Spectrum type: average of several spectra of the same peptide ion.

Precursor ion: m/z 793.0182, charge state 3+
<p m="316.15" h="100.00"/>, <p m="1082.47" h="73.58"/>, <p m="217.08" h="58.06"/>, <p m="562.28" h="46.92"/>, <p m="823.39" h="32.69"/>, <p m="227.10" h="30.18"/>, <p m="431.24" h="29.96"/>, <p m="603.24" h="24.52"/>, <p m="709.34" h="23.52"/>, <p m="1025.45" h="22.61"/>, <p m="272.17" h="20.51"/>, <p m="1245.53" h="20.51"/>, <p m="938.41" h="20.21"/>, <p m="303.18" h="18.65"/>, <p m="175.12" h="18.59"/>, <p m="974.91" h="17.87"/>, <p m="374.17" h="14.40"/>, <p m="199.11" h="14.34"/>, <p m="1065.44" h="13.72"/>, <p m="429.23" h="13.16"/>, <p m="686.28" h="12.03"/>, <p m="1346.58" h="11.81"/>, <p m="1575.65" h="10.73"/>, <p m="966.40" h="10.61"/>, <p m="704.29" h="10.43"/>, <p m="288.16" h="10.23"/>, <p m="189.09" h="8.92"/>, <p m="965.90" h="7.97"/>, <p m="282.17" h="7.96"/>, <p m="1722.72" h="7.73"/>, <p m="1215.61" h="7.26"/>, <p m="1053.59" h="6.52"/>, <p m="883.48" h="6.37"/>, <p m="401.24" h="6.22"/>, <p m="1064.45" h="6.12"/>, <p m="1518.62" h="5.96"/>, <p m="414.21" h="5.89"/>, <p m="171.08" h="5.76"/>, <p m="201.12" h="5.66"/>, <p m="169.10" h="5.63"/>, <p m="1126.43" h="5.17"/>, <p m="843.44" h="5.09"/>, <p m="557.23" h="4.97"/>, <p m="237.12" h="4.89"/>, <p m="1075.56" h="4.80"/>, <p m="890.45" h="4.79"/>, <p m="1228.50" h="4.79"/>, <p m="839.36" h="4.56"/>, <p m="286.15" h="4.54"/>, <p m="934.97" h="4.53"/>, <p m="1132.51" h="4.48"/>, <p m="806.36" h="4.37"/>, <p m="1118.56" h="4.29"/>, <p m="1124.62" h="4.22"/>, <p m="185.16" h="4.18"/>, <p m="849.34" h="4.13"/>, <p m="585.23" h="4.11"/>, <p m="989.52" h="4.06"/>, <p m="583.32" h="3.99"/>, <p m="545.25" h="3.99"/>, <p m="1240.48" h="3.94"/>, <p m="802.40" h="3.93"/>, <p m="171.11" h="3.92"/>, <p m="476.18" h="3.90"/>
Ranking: {"TDVLPEFGGDTYGSDNFMQQR": "99%"}
Mods: none | Calculated mass: 2376.0328 Da | Intensity explained: 81% | From protein: Outer membrane porin C (ompC, P06996) | Protein positions: 125-145 | Taxon: Escherichia coli | Residues the ladder does not order: T1-D2, P5-E6, G9-D10
Peaks accounted for:
mz,ion
175.12,y1
189.09,a2
199.11,internal PE-CO
217.08,b2
227.10,internal PE
286.15,y2-NH3
288.16,a3
303.18,y2
316.15,b3
374.17,internal PEF
401.24,a4
414.21,y3-NH3
429.23,b4
431.24,y3
545.25,y4-NH3
562.28,y4
603.24,internal PEFGGD
709.34,y5
802.40,b7
806.36,y6-NH3
823.39,y6
938.41,y7
965.90,y17-H2O^2+
966.40,y17-NH3^2+
974.91,y17^2+
1025.45,y8
1064.45,y9-H2O
1065.44,y9-NH3
1082.47,y9
1132.51,b11
1228.50,y10-NH3
1245.53,y10
1346.58,y11
1518.62,y13
1575.65,y14
1722.72,y15

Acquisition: Organism: Escherichia coli. Spectra were acquired by HCD fragmentation.